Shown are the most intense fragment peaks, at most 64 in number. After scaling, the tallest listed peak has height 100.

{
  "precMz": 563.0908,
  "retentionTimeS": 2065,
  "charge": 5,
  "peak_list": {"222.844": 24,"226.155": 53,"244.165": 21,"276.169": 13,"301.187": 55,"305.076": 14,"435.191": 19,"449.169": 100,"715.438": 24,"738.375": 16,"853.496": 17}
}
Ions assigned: y2-18 = 226.155, y2 = 244.165, b2 = 276.169, y3 = 301.187, y7 = 715.438, b6 = 738.375
Plausible peptides:
- FKDYIAM(+15.99)PKPNM(+15.99)YQSLHTTVIGPK | low

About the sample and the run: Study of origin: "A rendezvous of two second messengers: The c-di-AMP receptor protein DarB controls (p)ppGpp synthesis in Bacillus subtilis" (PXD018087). This sample is of Bacillus subtilis subsp. subtilis str. 168 origin. The digest was prepared with trypsin. Tandem mass spectra were obtained by HCD.